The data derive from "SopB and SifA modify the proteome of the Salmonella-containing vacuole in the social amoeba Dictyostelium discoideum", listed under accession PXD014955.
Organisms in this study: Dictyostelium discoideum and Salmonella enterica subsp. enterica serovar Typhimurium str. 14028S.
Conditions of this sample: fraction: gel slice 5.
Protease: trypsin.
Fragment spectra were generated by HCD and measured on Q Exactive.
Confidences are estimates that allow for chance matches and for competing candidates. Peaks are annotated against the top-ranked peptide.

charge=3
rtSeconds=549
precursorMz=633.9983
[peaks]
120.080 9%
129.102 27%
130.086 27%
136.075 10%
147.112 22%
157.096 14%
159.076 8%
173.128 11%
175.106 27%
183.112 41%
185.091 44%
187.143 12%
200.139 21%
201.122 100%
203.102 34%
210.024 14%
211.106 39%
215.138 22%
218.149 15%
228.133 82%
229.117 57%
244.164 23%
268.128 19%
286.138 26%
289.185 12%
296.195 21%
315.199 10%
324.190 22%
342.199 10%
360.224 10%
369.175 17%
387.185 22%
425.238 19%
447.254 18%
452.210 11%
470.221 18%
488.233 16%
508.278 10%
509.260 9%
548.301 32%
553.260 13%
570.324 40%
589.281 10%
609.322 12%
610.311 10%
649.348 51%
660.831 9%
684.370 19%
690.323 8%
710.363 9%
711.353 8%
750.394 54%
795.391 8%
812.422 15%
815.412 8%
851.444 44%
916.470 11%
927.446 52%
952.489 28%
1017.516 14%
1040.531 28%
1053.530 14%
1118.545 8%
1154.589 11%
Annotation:
129.10,y1-H2O
130.09,y1-NH3
147.11,y1
159.08,internal-SA
175.11,internal-TT-CO
185.09,internal-TT-H2O
187.14,internal-IT-CO
200.14,y2-H2O
201.12,a2
203.10,internal-TT
211.11,b2-H2O
215.14,internal-IT
218.15,y2
229.12,b2
289.19,y3
324.19,b3-H2O
342.20,b3
360.22,y4
425.24,b4-H2O
447.25,y5
548.30,y6
649.35,y7
750.39,y8
851.44,y9
952.49,y10
1053.53,y11
1154.59,y12
Suggested sequence: EVITTTTTTTTTTTSAAAK (99%)
Modified residues: none; Molecular formula: C78H138N20O34; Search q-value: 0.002